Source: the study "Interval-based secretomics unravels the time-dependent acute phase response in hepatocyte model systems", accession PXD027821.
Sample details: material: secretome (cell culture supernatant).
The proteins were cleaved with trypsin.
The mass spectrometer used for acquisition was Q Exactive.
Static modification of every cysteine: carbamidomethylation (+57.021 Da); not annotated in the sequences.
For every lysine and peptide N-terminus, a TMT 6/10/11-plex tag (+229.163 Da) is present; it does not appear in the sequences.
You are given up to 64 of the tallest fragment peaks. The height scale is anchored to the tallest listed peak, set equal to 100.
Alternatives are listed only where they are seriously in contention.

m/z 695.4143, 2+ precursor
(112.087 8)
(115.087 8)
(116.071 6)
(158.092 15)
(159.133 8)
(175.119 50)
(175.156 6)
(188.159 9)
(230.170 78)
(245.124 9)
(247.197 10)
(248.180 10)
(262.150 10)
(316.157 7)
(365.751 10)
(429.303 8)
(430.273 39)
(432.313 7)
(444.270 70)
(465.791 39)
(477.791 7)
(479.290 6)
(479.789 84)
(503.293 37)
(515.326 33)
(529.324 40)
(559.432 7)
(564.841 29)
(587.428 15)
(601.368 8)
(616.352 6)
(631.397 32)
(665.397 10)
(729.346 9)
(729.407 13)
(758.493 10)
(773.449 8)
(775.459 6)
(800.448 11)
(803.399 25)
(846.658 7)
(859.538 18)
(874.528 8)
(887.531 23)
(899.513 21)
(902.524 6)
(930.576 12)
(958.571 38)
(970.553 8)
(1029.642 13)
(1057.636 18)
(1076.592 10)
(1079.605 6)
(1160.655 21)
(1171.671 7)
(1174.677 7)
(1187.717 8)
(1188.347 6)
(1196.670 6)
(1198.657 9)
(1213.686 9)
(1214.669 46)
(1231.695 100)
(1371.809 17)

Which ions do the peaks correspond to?
175.119,y1 +R
262.150,y2 +S
503.293,y5 +AVA
803.399,y8 +GNE
587.428,b1 +K
758.493,b3 +GN
887.531,b4 +E
444.270,b4 2+
958.571,b5 +A
479.789,b5 2+
1057.636,b6 +V
529.324,b6 2+
564.841,b7 2+ +A
158.092,y1-NH3
245.124,y2-NH3
729.346,y7-NH3
559.432,a1
859.538,a4
930.576,a5
1029.642,a6
112.087,imm R-NH3
230.170,intact tag

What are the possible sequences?
KGNEAVASR
Probability correct: 99%

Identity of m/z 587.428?
The signal at m/z 587.428 corresponds to b1, namely the first residue (K), charge 1+.